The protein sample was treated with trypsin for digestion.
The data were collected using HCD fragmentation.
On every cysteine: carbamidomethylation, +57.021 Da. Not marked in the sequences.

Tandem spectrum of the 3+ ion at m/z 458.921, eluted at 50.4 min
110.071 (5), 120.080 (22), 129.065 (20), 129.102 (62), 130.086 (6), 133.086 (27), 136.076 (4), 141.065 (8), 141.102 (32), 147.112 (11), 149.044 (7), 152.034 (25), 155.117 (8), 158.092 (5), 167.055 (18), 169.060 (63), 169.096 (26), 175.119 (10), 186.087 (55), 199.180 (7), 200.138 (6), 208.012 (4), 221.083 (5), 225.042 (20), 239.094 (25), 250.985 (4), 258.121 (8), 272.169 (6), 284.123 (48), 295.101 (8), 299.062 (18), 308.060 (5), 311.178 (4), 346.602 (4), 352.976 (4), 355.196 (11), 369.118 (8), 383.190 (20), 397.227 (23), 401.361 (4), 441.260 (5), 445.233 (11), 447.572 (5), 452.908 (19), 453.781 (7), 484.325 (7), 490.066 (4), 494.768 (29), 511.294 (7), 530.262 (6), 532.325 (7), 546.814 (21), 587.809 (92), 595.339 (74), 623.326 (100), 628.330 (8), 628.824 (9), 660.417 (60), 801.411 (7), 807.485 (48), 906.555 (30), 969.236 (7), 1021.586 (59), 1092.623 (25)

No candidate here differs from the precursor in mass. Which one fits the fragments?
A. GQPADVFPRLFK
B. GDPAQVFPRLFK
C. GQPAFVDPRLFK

A, i.e. GQPADVFPRLFK. The b and y ion matches total 11 for A, 5 for B and 8 for C.

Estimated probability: 99%
Marked peaks: 120.08 is Imm-F | 129.10 is y1-H2O | 130.09 is y1-NH3 | 147.11 is y1 | 158.09 is a2 | 169.06 is b2-NH3 | 186.09 is b2 | 284.12 is int. PAD | 383.19 is int. PADV | 397.23 is y10^3+ | 453.78 is y7^2+ | 511.29 is y8^2+ | 530.26 is int. PADVF | 546.81 is y9^2+ | 595.34 is y10^2+ | 660.42 is y5 | 807.49 is y6 | 906.56 is y7 | 1021.59 is y8 | 1092.62 is y9